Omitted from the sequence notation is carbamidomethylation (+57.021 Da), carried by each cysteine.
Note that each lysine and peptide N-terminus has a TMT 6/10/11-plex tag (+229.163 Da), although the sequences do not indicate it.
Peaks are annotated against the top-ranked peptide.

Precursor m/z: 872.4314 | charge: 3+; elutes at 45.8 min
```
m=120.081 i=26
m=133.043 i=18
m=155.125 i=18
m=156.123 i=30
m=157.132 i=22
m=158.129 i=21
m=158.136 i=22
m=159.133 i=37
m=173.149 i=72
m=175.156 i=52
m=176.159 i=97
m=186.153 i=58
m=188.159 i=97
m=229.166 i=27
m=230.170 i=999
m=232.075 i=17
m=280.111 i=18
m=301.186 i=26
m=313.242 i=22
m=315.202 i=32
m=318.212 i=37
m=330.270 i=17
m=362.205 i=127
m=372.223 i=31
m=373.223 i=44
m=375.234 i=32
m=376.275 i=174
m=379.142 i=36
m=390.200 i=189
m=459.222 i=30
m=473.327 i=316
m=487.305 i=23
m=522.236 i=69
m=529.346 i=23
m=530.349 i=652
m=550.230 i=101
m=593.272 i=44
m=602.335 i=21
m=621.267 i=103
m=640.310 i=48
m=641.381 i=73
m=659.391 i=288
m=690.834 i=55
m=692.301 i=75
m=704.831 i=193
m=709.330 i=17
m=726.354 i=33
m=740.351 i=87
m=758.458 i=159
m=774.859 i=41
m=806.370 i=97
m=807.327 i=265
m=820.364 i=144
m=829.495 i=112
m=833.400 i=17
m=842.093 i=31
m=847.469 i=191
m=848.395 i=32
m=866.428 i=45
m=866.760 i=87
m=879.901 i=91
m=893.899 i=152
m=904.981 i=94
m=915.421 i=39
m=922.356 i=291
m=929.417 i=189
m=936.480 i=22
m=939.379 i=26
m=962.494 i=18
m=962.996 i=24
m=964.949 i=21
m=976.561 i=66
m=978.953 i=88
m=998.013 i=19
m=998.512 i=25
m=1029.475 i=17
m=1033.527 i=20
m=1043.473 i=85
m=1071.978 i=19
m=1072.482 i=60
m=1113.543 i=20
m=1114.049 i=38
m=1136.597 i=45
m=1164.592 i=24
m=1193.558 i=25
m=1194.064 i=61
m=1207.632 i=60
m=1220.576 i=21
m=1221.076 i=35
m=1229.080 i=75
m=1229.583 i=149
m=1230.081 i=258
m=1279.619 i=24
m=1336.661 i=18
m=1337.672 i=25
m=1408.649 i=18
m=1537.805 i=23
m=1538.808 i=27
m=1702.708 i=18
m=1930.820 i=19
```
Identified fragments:
376.275 y1
473.327 y2
530.349 y3
659.391 y4
758.458 y5
829.495 y6
976.561 y7
1136.597 y8
1207.632 y9
1336.661 y10
847.469 y11²⁺
904.981 y12²⁺
962.494 y13²⁺
998.013 y14²⁺
1033.527 y15²⁺
1113.543 y16²⁺
390.200 b1
550.230 b2
621.267 b3
692.301 b4
807.327 b5
922.356 b6
1279.619 b7
640.310 b7²⁺
1408.649 b8
704.831 b8²⁺
740.351 b9²⁺
820.364 b10²⁺
893.899 b11²⁺
929.417 b12²⁺
978.953 b13²⁺
1043.473 b14²⁺
1071.978 b15²⁺
641.381 y4-H2O
362.205 a1
522.236 a2
593.272 a3
866.428 p-H2O³⁺
866.760 p-NH3³⁺
232.075 internal CA
379.142 internal ACF
487.305 internal KE
602.335 internal DKE
120.081 imm. F
133.043 imm. C(cam)
230.170 intact tag
962.996 y13²⁺ iso1
998.512 y14²⁺ iso1
1114.049 y16²⁺ iso1
1337.672 y10 iso1
First choice: CCAADDKEACFAVEGPK (prob. 99%)
Theoretical neutral mass: 2614.2798 Da
Matched intensity: 73%
Bonds covered: 16 of 16
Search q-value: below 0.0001
Protein: Albumin (ALB, P02769)
Residues: 581-597
Stretches of unproven order: none

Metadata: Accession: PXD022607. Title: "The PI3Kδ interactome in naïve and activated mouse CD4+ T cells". The sample comes from Mus musculus. Sample conditions: material: CD4+ T cell blasts; extract: streptavidin affinity purification; mixed: p110δ-AviTag vs control pull-down, unstimulated vs TCR-stimulated. enzyme=trypsin. Spectra were acquired by HCD fragmentation; the instrument was Q Exactive Plus.